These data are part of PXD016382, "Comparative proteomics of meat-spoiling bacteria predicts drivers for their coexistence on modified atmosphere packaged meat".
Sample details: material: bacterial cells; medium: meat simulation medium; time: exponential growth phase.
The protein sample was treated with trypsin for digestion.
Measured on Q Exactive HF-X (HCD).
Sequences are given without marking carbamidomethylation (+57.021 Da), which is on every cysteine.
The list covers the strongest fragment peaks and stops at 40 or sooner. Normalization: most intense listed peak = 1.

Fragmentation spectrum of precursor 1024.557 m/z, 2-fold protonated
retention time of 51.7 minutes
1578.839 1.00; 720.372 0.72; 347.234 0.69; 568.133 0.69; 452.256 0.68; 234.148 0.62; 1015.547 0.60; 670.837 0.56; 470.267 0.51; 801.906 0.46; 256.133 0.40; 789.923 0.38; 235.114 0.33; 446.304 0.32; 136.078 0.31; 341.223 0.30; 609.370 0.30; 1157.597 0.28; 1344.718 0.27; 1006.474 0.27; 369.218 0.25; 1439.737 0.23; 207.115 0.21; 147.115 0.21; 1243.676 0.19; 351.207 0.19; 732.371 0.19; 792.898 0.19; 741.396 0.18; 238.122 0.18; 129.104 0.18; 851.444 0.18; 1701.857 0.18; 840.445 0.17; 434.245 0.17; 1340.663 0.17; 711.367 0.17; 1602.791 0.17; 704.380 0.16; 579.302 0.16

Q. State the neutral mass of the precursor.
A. Neutral mass: 2047.099 Da; formula: (m/z − 1.00728) × 2.

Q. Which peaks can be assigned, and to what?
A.
129.10 → y1-H2O
136.08 → Imm-Y
147.12 → y1
234.15 → y2
238.12 → b3-H2O
256.13 → b3
341.22 → a4
347.23 → y3
351.21 → b4-H2O
369.22 → b4
446.30 → y4
452.26 → b5-H2O
470.27 → b5
609.37 → y5
670.84 → b13²⁺
704.38 → b7
711.37 → b14-H2O²⁺
720.37 → b14²⁺
741.40 → y13²⁺
789.92 → y14²⁺
792.90 → b15-H2O²⁺
801.91 → b15²⁺
840.45 → y15²⁺
851.44 → b16²⁺
1015.55 → precursor-H2O²⁺
1243.68 → y11
1340.66 → b13
1344.72 → y12
1439.74 → b14
1578.84 → y14
1602.79 → b15

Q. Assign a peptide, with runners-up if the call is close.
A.
  PGTITPHTSFTAEVYVLSK [99%]

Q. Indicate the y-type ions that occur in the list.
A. y1, y2, y3, y4, y5, y11, y12, y13, y14 and y15.

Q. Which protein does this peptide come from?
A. Elongation factor Tu (tuf, A0A1D2KGU1, Brochothrix thermosphacta), residues 296 to 314.

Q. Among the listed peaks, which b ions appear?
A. b3, b4, b5, b7, b13, b14, b15 and b16.

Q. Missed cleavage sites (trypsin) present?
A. Count: 0.